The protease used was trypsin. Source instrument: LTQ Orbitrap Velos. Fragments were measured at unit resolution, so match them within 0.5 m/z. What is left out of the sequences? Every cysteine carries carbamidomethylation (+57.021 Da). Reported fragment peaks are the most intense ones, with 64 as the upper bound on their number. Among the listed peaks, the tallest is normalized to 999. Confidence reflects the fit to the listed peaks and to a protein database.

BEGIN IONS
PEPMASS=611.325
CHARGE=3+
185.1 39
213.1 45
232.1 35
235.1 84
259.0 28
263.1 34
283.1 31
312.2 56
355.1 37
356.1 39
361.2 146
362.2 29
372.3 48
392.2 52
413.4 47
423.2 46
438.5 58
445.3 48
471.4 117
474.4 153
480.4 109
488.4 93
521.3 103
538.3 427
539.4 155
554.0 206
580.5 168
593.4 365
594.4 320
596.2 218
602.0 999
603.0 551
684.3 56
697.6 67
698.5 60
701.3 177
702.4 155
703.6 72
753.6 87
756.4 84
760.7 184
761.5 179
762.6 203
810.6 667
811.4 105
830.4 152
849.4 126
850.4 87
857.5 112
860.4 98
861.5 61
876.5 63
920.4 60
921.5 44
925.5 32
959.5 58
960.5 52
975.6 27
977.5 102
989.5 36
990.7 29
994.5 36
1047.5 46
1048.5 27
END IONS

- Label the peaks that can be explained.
  756.4: y6 | 857.5: y7 +T | 810.6: y14++ | 213.1: b2 +VL | 312.2: b3 +V | 876.5: b8 | 975.6: b9 +V | 488.4: b9++ | 602.0: y10-H2O++

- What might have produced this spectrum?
  VLVNDAQK[Label:13C(6)15N(2)]VTEGQQER[Label:13C(6)15N(4)]
Posterior probability: 0.98
Could also be: none

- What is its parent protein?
  Transcription intermediary factor 1-beta (TRIM28, Q13263), residues 312 to 327.

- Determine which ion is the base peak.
  Assignment for m/z 602.0: y10-H2O++, i.e. the last 10 residues (QKVTEGQQER), charge 2+ after loss of water.

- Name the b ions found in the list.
  b2, b3, b8 and b9.